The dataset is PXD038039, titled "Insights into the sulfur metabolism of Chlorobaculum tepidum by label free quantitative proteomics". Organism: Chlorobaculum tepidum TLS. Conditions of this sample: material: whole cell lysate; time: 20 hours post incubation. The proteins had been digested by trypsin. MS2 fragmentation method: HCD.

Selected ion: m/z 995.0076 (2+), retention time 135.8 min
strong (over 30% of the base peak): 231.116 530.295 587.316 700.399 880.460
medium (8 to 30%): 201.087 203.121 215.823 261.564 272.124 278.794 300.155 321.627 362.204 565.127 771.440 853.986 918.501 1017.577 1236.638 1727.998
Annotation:
- 362.204: y4
- 530.295: y6
- 587.316: y7
- 700.399: y8
- 771.440: y9
- 918.501: y10
- 1017.577: y11
- 231.116: b2
- 203.121: a2
- 201.087: int(AE)
- 272.124: int(AEA)
- 300.155: int(VAE)
Top candidate: MVAEAAGNDIVFAIGPAGTGK
Certainty: 90%
Mods: none; Elemental formula: C87H141N23O28S; Precursor error: -1.5 ppm; Bonds covered: 8 of 20; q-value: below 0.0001; Organism: Chlorobaculum tepidum; Observed mass: 1988.001 Da; Residues whose order the peaks leave open: M1-V2, A3-I10, P16-A17, G18-K21